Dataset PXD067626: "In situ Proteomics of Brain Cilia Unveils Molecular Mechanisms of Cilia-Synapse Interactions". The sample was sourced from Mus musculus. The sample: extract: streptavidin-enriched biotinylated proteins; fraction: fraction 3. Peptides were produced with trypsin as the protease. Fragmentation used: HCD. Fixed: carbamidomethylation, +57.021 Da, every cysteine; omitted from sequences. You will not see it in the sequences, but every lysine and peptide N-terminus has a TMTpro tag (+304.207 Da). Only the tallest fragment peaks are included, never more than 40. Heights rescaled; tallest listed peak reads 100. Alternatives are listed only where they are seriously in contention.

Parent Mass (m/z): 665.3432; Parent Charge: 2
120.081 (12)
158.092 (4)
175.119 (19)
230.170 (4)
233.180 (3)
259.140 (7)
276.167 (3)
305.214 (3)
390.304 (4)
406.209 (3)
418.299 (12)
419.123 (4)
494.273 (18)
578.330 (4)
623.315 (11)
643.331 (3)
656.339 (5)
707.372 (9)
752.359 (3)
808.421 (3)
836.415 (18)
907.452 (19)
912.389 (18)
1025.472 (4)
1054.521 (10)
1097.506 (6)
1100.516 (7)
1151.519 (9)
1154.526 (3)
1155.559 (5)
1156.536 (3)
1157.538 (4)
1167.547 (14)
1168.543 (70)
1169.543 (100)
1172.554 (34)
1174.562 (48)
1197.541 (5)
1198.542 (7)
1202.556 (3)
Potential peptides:
  ICEEAFTR, 99%
PTMs: only the fixed ones | Formula: C51[13C]7H93N13[15N]2O18S | Explained intensity: 37% | Backbone bonds with an ion: 7 of 7 | Residues the ladder does not order: none
Labelled peaks:
120.081 (12) (immonium F)
158.092 (4) (y1-NH3)
175.119 (19) (y1)
230.170 (4) (?)
233.180 (3) (?)
259.140 (7) (y2-NH3)
276.167 (3) (y2)
305.214 (3) (whole tag)
390.304 (4) (a1)
406.209 (3) (y3-NH3)
418.299 (12) (b1)
419.123 (4) (int. CEE)
494.273 (18) (y4)
578.330 (4) (b2)
623.315 (11) (y5)
643.331 (3) (?)
656.339 (5) (p-H2O++)
707.372 (9) (b3)
752.359 (3) (y6)
808.421 (3) (a4)
836.415 (18) (b4)
907.452 (19) (b5)
912.389 (18) (y7)
1025.472 (4) (?)
1054.521 (10) (b6)
1097.506 (6) (?)
1100.516 (7) (?)
1151.519 (9) (?)
1154.526 (3) (?)
1155.559 (5) (b7)
1156.536 (3) (?)
1157.538 (4) (?)
1167.547 (14) (?)
1168.543 (70) (?)
1169.543 (100) (?)
1172.554 (34) (?)
1174.562 (48) (?)
1197.541 (5) (?)
1198.542 (7) (?)
1202.556 (3) (?)